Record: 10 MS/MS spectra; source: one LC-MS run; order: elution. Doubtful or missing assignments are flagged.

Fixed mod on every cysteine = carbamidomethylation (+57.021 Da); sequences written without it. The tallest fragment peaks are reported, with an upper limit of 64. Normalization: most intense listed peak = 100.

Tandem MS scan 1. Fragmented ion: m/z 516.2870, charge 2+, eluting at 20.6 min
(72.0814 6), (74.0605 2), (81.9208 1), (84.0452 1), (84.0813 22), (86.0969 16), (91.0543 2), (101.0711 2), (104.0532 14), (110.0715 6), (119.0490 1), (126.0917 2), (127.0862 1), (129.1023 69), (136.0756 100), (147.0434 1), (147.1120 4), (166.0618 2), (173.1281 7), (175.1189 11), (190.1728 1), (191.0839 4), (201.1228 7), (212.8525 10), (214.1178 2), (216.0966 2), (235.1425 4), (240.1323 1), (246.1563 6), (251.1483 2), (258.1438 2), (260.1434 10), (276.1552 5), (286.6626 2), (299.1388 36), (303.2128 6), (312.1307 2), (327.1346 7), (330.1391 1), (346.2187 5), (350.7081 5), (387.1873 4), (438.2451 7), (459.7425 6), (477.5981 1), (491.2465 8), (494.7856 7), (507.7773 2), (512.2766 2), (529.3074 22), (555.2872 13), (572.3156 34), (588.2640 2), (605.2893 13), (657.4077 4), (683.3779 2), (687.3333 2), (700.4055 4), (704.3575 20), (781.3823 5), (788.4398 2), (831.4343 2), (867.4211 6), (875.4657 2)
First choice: LSMKPEK[+43.0058]R (80%); alternatively LSMK[+43.0058]PEKR (5%); alternatively none of these (15%)
Interpreted peaks for the leading candidate: 84.05 [imm E-H2O]; 84.08 [imm K-NH3]; 86.10 [imm L/I]; 104.05 [imm M]; 173.13 [a2]; 175.12 [y1]; 201.12 [b2]; 286.66 [y4++]; 346.22 [y2]; 350.71 [y5++]; 459.74 [y7++]; 507.78 [parent-NH3++]; 555.29 [y4-NH3]; 572.32 [y4]; 683.38 [y5-NH3]; 700.41 [y5]; 831.43 [y6]

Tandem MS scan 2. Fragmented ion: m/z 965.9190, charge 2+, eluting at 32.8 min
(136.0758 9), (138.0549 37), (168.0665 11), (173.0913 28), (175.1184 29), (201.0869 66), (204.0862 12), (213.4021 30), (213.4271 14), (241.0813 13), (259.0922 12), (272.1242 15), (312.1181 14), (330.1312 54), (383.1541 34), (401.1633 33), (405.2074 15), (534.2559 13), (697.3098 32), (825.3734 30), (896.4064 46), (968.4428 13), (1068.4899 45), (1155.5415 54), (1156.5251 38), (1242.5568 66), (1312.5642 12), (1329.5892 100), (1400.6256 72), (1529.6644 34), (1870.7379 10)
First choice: EAAEEASSSTAAQYETER as its M+1 isotope (99%)
Matched intensity: 83%
Backbone bonds with an ion: 14 of 17
Organism: Dreissena polymorpha
Order not fixed by the main ion series: E1-A2, T10-A11, T16-E17
Interpreted peaks: 136.08 [imm Y]; 173.09 [a2]; 175.12 [y1]; 201.09 [b2]; 241.08 [int EE-H2O]; 259.09 [int EE]; 272.12 [b3]; 312.12 [int AEE-H2O]; 330.13 [int AEE]; 383.15 [b4-H2O]; 401.16 [b4]; 405.21 [y3]; 534.26 [y4]; 697.31 [y5]; 825.37 [y6]; 896.41 [y7]; 1068.49 [y9]; 1155.54 [y10]; 1242.56 [y11]; 1312.56 [y12-NH3]; 1329.59 [y12]; 1400.63 [y13]; 1529.66 [y14]

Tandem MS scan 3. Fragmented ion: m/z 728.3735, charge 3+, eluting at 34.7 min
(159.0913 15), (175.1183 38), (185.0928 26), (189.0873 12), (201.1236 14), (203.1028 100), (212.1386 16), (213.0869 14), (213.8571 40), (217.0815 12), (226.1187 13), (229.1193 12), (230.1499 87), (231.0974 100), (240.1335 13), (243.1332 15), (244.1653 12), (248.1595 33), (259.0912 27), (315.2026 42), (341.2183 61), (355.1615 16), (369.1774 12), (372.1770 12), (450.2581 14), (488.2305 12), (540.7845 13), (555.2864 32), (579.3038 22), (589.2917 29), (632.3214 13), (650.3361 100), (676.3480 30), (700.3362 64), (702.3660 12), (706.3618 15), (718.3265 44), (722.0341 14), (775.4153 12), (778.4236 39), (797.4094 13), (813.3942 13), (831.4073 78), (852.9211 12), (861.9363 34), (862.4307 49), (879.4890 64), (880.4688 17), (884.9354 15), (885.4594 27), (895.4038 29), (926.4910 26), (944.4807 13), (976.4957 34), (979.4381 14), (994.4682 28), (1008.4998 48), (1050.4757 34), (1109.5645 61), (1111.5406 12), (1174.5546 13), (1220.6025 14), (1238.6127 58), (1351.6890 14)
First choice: TETKEEIIETETKAETTTK as its M+1 isotope (99%)
Matched intensity: 63%
Backbone bonds with an ion: 13 of 18
Organism: Dreissena polymorpha
Order not fixed by the main ion series: T1-E2, T3-K4, T10-E11, T18-K19
Interpreted peaks: 203.10 [a2]; 213.09 [b2-H2O]; 230.15 [y2-H2O]; 231.10 [b2]; 243.13 [int EI]; 248.16 [y2]; 259.09 [int EE]; 372.18 [int EEI]; 450.26 [y4]; 488.23 [int ETKE]; 555.29 [y10++]; 579.30 [y5]; 589.29 [b5]; 632.32 [y6-H2O]; 650.34 [y6]; 676.35 [y12++]; 718.33 [b6]; 722.03 [parent-H2O+++]; 778.42 [y7]; 797.41 [y14++]; 813.39 [b7-H2O]; 831.41 [b7]; 852.92 [y15-H2O++]; 861.94 [y15++]; 862.43 [y15++ iso1]; 879.49 [y8]; 926.49 [b8-H2O]; 944.48 [b8]; 976.50 [y17++]; 1109.56 [y10]; 1220.60 [y11-H2O]; 1238.61 [y11]; 1351.69 [y12]

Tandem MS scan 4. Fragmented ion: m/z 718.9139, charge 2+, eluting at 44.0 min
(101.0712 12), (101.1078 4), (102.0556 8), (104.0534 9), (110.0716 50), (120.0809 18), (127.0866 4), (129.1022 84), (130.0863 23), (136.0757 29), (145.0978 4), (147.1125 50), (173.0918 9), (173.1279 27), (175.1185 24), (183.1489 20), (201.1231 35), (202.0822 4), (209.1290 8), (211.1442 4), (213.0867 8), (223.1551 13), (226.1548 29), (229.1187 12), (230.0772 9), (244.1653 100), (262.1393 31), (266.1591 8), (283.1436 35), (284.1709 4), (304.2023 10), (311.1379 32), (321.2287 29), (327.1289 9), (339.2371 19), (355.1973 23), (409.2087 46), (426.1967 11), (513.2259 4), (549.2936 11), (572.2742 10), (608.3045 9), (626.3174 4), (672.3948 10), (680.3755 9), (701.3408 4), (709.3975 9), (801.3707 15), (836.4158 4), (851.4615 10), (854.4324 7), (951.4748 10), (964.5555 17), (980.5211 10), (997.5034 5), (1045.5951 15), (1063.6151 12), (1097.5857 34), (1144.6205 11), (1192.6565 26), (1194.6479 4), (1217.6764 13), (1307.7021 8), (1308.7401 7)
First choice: KPLPDNVSIVEPK as its M+1 isotope (99%)
Matched intensity: 48%
Backbone bonds with an ion: 8 of 12
Organism: Dreissena polymorpha
Order not fixed by the main ion series: K1-P2, P4-V7
Interpreted peaks: 101.11 [a1]; 102.06 [imm E]; 129.10 [y1-H2O]; 130.09 [y1-NH3]; 147.11 [y1]; 209.13 [b2-NH3]; 226.15 [b2]; 244.17 [y2]; 321.23 [b3-H2O]; 327.13 [int PDN]; 339.24 [b3]; 355.20 [y3-H2O]; 426.20 [int PDNV]; 513.23 [int PDNVS]; 549.29 [y10++]; 626.32 [int PDNVSI]; 672.39 [y6]; 709.40 [parent-H2O++]; 851.46 [b8]; 964.56 [b9]; 1045.60 [b10-H2O]; 1063.62 [b10]; 1097.59 [y10]; 1192.66 [b11]

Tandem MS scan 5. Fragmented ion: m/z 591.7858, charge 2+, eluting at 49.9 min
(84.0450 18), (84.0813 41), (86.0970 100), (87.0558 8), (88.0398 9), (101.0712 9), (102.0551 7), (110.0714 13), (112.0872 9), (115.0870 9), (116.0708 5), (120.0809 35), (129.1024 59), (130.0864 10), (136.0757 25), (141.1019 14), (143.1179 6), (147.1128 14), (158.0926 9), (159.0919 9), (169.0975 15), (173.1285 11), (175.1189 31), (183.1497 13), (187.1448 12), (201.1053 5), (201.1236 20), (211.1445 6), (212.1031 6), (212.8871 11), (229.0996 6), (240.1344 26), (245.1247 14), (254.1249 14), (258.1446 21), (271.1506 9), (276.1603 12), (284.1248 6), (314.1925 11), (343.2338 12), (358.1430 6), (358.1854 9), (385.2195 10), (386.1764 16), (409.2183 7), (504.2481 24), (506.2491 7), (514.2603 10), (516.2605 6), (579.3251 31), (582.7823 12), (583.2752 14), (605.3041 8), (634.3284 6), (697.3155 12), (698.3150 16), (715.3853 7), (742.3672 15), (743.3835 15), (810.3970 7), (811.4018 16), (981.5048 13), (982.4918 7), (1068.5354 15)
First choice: NRDW[+31.9898]GIFSR (90%)
Matched intensity: 35%
Backbone bonds with an ion: 5 of 8
Order not fixed by the main ion series: N1-R2, G5-I6, F7-S8
Interpreted peaks: 86.10 [imm L/I]; 87.06 [a1]; 88.04 [imm D]; 112.09 [imm R-NH3]; 120.08 [imm F]; 158.09 [y1-NH3]; 159.09 [imm W]; 175.12 [y1]; 245.12 [y2-NH3]; 254.12 [b2-NH3]; 271.15 [b2]; 358.19 [a3]; 386.18 [b3]; 409.22 [y3]; 579.33 [y5]; 582.78 [parent-H2O++]; 583.28 [parent-NH3++]

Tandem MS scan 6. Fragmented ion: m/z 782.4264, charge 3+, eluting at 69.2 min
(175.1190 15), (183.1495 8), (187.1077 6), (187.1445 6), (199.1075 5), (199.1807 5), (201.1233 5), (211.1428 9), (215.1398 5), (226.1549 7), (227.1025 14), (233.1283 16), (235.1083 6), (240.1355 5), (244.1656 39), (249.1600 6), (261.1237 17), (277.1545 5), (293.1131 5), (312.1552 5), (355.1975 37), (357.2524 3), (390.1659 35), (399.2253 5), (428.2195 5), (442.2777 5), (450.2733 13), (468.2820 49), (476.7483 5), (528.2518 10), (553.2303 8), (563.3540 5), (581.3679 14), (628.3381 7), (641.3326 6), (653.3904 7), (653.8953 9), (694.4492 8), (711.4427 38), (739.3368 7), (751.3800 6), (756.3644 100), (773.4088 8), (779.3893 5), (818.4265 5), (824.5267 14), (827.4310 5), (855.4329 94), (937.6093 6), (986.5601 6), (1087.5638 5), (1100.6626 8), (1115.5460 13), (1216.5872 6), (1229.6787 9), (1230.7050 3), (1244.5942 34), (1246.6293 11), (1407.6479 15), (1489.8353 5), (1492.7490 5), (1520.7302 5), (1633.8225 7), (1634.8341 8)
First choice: RNEQLDVPYEYLLPEKIPK as its M+1 isotope (99%)
Matched intensity: 77%
Backbone bonds with an ion: 12 of 18
Organism: Dreissena polymorpha
Order not fixed by the main ion series: R1-Q4, P14-K16, P18-K19
Interpreted peaks: 183.15 [int LP-CO]; 199.11 [int PE-CO]; 211.14 [int LP]; 226.15 [y2-H2O]; 227.10 [int PE]; 233.13 [int PY-CO]; 244.17 [y2]; 249.16 [int YL-CO]; 261.12 [int PY]; 277.15 [int YL]; 293.11 [int YE]; 312.16 [int DVP]; 355.20 [int PEK]; 357.25 [y3]; 390.17 [int PYE]; 428.22 [b7++]; 468.28 [int LPEK]; 476.75 [b8++]; 528.25 [b4]; 553.23 [int PYEY]; 641.33 [b5]; 711.44 [y6]; 739.34 [b6-NH3]; 756.36 [b6]; 824.53 [y7]; 855.43 [b7]; 937.61 [y8]; 1100.66 [y9]; 1115.55 [b9]; 1244.59 [b10]; 1407.65 [b11]; 1489.84 [y12]; 1492.75 [a12]; 1520.73 [b12]; 1633.82 [b13]; 1634.83 [b13 iso1]

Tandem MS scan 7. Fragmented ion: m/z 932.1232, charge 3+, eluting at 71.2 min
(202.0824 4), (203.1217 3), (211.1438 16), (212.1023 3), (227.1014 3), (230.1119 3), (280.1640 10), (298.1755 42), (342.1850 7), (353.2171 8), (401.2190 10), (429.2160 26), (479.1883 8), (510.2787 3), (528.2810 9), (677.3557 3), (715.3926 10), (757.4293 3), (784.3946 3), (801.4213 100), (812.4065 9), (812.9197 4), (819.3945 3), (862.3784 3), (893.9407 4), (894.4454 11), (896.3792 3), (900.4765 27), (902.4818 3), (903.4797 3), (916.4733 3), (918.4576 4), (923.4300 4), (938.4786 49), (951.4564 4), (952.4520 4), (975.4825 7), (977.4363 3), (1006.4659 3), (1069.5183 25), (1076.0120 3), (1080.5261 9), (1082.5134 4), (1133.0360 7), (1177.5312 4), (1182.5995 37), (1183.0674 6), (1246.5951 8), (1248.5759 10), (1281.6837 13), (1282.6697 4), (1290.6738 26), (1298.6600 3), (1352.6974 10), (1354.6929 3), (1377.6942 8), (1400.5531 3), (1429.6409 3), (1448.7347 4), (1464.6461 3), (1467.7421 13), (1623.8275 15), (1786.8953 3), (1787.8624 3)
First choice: SPIMVNSNYYGVDAVLMHPTTNAAAR as its M+2 isotope (98%)
Matched intensity: 69%
Backbone bonds with an ion: 14 of 25
Order not fixed by the main ion series: S1-I3, S7-N8, G11-V12, P19-R26
Interpreted peaks: 202.08 [int NS]; 211.14 [int PI]; 280.16 [b3-H2O]; 298.18 [b3]; 342.19 [int PIM]; 401.22 [y8++]; 429.22 [b4]; 479.19 [int NSNY]; 510.28 [b5-H2O]; 528.28 [b5]; 784.39 [y8-NH3]; 801.42 [y8]; 812.41 [y16++]; 893.94 [y17++]; 894.45 [y17++ iso1]; 938.48 [y9]; 975.48 [y18++]; 1006.47 [b9]; 1069.52 [y10]; 1076.01 [y20++]; 1133.04 [y21++]; 1182.60 [y11]; 1281.68 [y12]; 1352.70 [y13]; 1467.74 [y14]; 1623.83 [y16]; 1786.90 [y17]

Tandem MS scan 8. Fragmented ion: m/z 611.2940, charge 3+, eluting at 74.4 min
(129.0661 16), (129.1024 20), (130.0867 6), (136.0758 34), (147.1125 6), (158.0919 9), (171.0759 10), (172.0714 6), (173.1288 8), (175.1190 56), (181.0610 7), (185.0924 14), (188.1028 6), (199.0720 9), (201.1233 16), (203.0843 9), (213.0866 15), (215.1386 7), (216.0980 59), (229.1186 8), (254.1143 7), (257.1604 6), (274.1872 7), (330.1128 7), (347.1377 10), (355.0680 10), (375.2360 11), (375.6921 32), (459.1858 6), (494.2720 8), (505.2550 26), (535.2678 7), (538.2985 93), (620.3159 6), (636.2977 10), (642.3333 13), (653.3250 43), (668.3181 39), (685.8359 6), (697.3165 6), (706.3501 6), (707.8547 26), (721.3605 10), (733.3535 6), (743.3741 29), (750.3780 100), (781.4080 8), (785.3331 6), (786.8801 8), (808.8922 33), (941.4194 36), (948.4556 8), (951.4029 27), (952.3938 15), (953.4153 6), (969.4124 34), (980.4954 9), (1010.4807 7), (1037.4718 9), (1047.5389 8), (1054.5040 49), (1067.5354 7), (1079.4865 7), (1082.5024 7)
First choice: no peptide assigned

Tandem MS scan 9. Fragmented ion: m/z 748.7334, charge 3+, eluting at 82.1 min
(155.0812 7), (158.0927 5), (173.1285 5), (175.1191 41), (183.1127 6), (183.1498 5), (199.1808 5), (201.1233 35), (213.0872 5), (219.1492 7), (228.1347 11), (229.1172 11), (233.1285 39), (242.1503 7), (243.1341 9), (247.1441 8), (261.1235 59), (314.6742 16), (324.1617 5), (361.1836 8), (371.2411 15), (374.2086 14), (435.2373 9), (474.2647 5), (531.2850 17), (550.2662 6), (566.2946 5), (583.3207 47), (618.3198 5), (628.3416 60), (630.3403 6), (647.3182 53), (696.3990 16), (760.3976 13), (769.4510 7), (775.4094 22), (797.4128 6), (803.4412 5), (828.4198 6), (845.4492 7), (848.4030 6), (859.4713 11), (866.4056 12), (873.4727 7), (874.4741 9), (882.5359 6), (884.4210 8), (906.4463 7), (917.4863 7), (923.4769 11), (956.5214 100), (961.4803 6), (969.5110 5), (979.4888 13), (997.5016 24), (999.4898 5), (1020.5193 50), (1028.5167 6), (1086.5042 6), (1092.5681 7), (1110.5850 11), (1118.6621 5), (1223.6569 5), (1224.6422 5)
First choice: EATKYFGSLLLPYIPDIM[+15.9949]R as its M+1 isotope (99%)
Matched intensity: 50%
Backbone bonds with an ion: 10 of 18
Order not fixed by the main ion series: E1-S8, I17-M18
Interpreted peaks: 158.09 [y1-NH3]; 175.12 [y1]; 324.16 [y5++]; 371.24 [y3-CH4SO]; 374.21 [int LPY]; 435.24 [y3]; 550.27 [y4]; 583.32 [y5-CH4SO]; 647.32 [y5]; 760.40 [y6]; 859.47 [y7-CH4SO]; 866.41 [b8-H2O]; 884.42 [b8]; 906.45 [y7-NH3]; 923.48 [y7]; 956.52 [y8-CH4SO]; 969.51 [a9]; 979.49 [b9-H2O]; 997.50 [b9]; 1020.52 [y8]; 1092.57 [b10-H2O]; 1110.59 [b10]; 1223.66 [b11]

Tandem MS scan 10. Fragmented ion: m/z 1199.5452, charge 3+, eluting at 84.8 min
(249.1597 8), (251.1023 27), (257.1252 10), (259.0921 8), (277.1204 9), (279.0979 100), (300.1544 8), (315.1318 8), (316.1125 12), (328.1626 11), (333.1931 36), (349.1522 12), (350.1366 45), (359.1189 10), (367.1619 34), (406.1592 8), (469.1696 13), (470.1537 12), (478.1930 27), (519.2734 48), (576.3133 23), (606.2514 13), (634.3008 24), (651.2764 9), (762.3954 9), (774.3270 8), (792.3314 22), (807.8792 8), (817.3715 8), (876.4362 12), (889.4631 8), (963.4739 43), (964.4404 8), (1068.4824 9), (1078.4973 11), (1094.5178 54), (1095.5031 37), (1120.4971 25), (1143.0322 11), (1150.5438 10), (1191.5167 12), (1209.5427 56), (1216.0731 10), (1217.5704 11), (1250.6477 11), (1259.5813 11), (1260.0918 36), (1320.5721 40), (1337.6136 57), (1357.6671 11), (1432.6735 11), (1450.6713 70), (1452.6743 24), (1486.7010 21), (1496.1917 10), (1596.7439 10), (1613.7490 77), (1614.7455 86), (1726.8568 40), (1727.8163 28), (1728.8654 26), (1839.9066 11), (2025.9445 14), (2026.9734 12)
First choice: YDAQQNDELSFEEGELLYIQDMSNKDWWK as its M+2 isotope (95%)
Matched intensity: 71%
Backbone bonds with an ion: 20 of 28
Organism: Dreissena polymorpha
Order not fixed by the main ion series: Y1-D2, N6-L9, F11-E13, G14-E15, W28-K29
Interpreted peaks: 251.10 [a2]; 257.13 [int QQ]; 259.09 [int EE]; 277.12 [int FE]; 279.10 [b2]; 300.15 [int GEL]; 315.13 [int DAQ]; 316.11 [int EEG]; 328.16 [int AQQ]; 333.19 [y2]; 350.14 [b3]; 359.12 [int NDE]; 406.16 [int FEE]; 478.19 [b4]; 519.27 [y3]; 606.25 [b5]; 634.30 [y4]; 762.40 [y5]; 876.44 [y6]; 963.47 [y7]; 1094.52 [y8]; 1191.52 [y9-H2O]; 1209.54 [y9]; 1216.07 [y19++]; 1259.58 [y20++]; 1260.09 [y20++ iso1]; 1320.57 [y10-NH3]; 1337.61 [y10]; 1432.67 [y11-H2O]; 1450.67 [y11]; 1596.74 [y12-NH3]; 1613.75 [y12]; 1614.75 [y26-NH3++]; 1726.86 [y13]; 1839.91 [y14]; 2025.94 [y16]

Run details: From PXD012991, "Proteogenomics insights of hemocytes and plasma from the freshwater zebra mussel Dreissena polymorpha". Sample from Dreissena polymorpha. Proteins were digested with trypsin. Data acquired on Q Exactive.